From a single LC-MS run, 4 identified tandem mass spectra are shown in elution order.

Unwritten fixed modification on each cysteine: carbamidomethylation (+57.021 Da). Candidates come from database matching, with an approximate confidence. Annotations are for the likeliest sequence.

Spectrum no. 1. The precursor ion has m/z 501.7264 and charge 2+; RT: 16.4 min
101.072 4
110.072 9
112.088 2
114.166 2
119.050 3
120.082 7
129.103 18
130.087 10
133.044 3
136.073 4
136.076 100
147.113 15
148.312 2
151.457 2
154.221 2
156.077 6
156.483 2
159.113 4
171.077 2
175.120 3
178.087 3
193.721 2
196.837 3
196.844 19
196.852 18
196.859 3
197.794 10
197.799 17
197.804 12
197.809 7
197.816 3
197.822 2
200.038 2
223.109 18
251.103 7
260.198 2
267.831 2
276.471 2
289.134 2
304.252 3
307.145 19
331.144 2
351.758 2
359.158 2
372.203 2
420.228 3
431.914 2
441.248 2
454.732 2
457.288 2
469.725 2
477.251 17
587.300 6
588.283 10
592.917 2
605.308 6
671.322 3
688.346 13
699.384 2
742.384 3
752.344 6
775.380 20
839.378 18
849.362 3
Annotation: 101.072: Imm-Q | 129.103: y1-H2O | 130.087: y1-NH3 | 133.044: Imm-C(cam) | 136.076: Imm-Y | 147.113: y1 | 223.109: a2 | 251.103: b2 | 289.134: y2-H2O | 307.145: y2 | 331.144: internal GLC | 420.228: y3 | 469.725: p-CH4SO 2+ | 477.251: y4 | 588.283: y5-NH3 | 605.308: y5 | 688.346: y6-CH4SO | 752.344: y6 | 775.380: y7-CH4SO | 839.378: y7
Putative peptide: YSM(ox)QGLCK
How sure: almost certain
Formula: C41H67N11O14S2
Calculated mass: 1001.4310 Da
Matched intensity: 61%
Species: Homo sapiens
Residues the ladder does not order: none

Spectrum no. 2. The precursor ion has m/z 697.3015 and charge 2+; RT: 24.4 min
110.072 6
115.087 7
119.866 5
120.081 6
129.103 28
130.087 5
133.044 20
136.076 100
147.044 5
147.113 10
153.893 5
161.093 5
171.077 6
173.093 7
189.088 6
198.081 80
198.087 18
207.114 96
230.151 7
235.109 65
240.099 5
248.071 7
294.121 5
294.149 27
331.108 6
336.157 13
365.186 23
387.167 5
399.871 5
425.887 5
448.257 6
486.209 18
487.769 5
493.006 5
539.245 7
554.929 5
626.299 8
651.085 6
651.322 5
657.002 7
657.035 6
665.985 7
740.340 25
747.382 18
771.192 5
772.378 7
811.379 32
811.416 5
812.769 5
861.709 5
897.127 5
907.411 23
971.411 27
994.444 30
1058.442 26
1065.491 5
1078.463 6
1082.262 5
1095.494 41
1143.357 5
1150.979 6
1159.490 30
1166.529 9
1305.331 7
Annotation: 120.081: Imm-F | 129.103: y1-H2O | 130.087: y1-NH3 | 133.044: Imm-C(cam) | 136.076: Imm-Y | 147.113: y1 | 161.093: internal TS-CO | 171.077: internal TS-H2O | 173.093: internal AT | 189.088: internal TS | 207.114: a2 | 230.151: y2-CH4SO | 235.109: b2 | 248.071: internal SC | 294.149: y2 | 336.157: b3 | 365.186: y3 | 448.257: y4-CH4SO | 486.209: y8 2+ | 626.299: y5 | 740.340: y6 | 747.382: y7-CH4SO | 811.379: y7 | 907.411: y8-CH4SO | 971.411: y8 | 994.444: y9-CH4SO | 1058.442: y9 | 1095.494: y10-CH4SO | 1159.490: y10 | 1166.529: y11-CH4SO
Putative peptide: YATSCANNFAM(ox)K
How sure: almost certain
Formula: C58H88N16O20S2
Calculated mass: 1392.5802 Da
Matched intensity: 72%
Species: Homo sapiens
Residues the ladder does not order: Y1-A2, N8-F9

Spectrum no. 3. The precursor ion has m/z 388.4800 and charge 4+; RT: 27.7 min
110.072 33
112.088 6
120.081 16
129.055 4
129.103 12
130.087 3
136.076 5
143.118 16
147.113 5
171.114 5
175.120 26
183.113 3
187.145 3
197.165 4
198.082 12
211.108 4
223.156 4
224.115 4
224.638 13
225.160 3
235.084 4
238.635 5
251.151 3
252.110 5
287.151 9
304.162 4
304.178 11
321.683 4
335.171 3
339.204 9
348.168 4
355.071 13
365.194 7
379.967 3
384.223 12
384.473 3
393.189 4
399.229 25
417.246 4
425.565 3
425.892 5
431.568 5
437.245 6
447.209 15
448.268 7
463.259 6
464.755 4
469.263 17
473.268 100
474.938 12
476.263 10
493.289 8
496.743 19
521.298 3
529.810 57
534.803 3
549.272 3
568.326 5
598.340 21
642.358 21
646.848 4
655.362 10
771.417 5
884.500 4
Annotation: 110.072: Imm-H | 112.088: Imm-R-NH3 | 120.081: Imm-F | 175.120: y1 | 223.156: internal HI-CO | 224.115: internal NH-CO | 225.160: b2-NH3 | 238.635: b4-NH3 2+ | 251.151: internal HI | 252.110: internal NH | 304.162: y2 | 304.178: internal FR | 321.683: y5 2+ | 339.204: b3-NH3 | 365.194: internal LNH | 384.223: p-NH3 4+ | 384.473: p-NH3 4+ M+1 | 399.229: y9 3+ | 417.246: y3 | 437.245: y10 3+ | 464.755: y7-NH3 2+ | 473.268: y7 2+ | 474.938: y11 3+ | 476.263: b4-NH3 | 493.289: b4 | 521.298: y8-NH3 2+ | 529.810: y8 2+ | 598.340: y9 2+ | 642.358: y5 | 646.848: y10-NH3 2+ | 655.362: y10 2+
Putative peptide: KLNHIFRPQIER
How sure: almost certain
Formula: C70H115N23O17
Calculated mass: 1549.8841 Da
Matched intensity: 66%
Species: Homo sapiens
Residues the ladder does not order: F6-R7, P8-Q9

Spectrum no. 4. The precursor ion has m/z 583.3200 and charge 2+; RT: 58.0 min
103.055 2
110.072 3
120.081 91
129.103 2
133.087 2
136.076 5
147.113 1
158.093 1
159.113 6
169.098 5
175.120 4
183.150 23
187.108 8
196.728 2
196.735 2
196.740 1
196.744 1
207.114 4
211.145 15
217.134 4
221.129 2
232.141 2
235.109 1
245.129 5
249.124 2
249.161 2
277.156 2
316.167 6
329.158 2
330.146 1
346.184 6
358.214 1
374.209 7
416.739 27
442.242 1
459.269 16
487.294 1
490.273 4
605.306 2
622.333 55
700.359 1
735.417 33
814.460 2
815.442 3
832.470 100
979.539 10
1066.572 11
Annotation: 120.081: Imm-F | 136.076: Imm-Y | 158.093: y1-NH3 | 159.113: a2 | 169.098: b2-H2O | 175.120: y1 | 183.150: internal PL-CO | 187.108: b2 | 207.114: internal SF-CO | 211.145: internal PL | 217.134: internal FP-CO | 232.141: y2 | 235.109: internal SF | 245.129: internal FP | 249.161: internal LY-CO | 277.156: internal LY | 316.167: b3-H2O | 329.158: y3-NH3 | 346.184: y3 | 358.214: internal FPL | 374.209: internal PLY | 416.739: y7 2+ | 442.242: y4-NH3 | 459.269: y4 | 487.294: internal PLYL | 490.273: y8 2+ | 605.306: y5-NH3 | 622.333: y5 | 735.417: y6 | 815.442: y7-NH3 | 832.470: y7 | 979.539: y8 | 1066.572: y9
Putative peptide: VSFPLYLNGR
How sure: highly likely
Formula: C55H84N14O14
Calculated mass: 1164.6291 Da
Matched intensity: 95%
Species: Homo sapiens
Residues the ladder does not order: none

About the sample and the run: This one is from Homo sapiens. Sample conditions: strain: HEK293; material: cells; fraction: 13. The method of fragmentation was HCD.